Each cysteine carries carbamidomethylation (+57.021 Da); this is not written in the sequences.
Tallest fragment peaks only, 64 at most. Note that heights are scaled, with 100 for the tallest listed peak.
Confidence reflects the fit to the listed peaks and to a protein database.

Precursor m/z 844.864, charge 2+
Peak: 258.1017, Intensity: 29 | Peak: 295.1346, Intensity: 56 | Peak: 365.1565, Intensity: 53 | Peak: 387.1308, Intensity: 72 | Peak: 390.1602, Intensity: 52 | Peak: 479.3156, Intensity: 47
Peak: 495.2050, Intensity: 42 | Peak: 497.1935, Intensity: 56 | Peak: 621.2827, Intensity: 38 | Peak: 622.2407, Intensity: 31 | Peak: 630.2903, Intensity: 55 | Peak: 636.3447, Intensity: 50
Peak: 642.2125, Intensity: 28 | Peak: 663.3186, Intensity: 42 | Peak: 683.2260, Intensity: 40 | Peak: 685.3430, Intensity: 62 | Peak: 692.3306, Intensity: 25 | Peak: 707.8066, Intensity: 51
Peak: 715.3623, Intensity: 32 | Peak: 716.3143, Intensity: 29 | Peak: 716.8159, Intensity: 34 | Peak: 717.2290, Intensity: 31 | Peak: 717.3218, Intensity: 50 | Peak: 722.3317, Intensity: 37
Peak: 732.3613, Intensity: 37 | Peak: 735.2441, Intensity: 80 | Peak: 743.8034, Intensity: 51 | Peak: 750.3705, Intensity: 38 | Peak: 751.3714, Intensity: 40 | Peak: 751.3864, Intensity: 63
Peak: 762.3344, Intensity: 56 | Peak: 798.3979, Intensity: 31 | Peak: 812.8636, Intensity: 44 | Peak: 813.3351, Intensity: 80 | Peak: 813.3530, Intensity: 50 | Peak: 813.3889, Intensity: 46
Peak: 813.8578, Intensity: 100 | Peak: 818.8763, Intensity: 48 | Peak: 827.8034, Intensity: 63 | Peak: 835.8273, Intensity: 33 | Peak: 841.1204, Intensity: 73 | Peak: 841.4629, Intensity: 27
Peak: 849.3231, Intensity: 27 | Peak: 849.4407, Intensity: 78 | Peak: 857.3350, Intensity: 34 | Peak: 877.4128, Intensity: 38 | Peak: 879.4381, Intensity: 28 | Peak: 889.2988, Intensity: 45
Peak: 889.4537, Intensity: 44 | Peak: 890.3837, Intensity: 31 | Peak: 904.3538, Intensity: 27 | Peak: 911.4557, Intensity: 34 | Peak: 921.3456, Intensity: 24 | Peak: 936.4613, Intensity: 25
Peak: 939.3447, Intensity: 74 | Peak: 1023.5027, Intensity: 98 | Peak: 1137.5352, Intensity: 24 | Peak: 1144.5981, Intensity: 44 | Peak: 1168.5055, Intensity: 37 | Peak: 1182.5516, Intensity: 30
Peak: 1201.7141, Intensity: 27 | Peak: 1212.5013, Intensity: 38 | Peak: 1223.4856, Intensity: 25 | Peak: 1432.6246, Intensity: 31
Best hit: EQM(+15.99)M(+15.99)NSSVSSGSGSLR
Confidence: strong
Molecular formula: C63H109N21O29S2 | Calculated monoisotopic mass: 1687.7141 Da | Matched intensity: 26% | Bond coverage: 6 of 15 | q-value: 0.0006 | From protein: Disks large homolog 1 (Dlg1, Q811D0) | Protein's organism: Mus musculus | Stretches of unproven order: E1-Q2, S9-R16
Peaks accounted for:
* 750.37 = y8+
* 849.44 = y9+
* 936.46 = y10+
* 1023.50 = y11+
* 1137.54 = y12+
* 716.31 = y14++
* 939.34 = b8+
* 732.36 = y8-H2O+
* 707.81 = y14-NH3++
* 387.13 = b3-H2O+
* 735.24 = b6-H2O+
* 921.35 = b8-H2O+
* 812.86 = prec-CH4SO++
* 716.82 = y14++ isotope
* 717.32 = y14++ 2nd isotope

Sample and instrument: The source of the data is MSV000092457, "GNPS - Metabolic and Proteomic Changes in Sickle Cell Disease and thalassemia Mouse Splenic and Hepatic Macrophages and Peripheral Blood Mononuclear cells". Sample organism: Mus musculus. Experimental condition: material: spleen macrophages; health: beta-thalassemia; genotype: Hbbth3/+ (heterozygous beta1/beta2 globin deletion). Digestion: trypsin. Measured on timsTOF Pro 2.